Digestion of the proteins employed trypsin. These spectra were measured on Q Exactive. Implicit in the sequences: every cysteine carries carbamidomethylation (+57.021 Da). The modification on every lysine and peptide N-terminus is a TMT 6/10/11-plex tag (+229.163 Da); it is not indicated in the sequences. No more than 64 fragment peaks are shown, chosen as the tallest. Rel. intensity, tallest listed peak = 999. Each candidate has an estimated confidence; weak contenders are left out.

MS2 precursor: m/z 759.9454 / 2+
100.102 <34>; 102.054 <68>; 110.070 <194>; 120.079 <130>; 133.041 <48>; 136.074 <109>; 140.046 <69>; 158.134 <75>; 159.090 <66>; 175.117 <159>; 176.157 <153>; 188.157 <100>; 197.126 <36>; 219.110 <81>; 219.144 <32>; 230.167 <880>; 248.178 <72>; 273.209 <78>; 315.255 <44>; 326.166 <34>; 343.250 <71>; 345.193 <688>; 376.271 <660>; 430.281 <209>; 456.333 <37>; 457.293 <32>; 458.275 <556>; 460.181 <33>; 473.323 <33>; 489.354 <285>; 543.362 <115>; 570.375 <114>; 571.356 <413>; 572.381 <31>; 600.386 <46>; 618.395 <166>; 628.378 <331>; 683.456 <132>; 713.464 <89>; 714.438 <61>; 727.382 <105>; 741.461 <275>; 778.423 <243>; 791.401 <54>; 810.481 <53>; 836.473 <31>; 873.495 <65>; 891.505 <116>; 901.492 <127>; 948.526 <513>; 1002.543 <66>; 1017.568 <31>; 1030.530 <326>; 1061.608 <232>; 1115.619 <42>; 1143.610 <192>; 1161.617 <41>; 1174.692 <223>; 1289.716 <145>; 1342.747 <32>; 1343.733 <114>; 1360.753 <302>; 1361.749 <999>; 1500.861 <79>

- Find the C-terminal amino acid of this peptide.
  The residue is lysine (K).

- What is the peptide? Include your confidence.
  DLLGLCEIK
Posterior probability: 99%
Competing matches: none

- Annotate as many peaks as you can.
  y1 376.271, y2 489.354, y3 618.395, y4 778.423, y5 891.505, y6 948.526, y7 1061.608, y8 1174.692, b1 345.193, b2 458.275, b3 571.356, b4 628.378, b5 741.461, b6 901.492, b7 1030.530, b8 1143.610, y3-H2O 600.386, y5-H2O 873.495, a2 430.281, a3 543.362, a5 713.464, a8 1115.619, internal GLCE 460.181, Imm-E 102.054, Imm-C(cam) 133.041, intact tag 230.167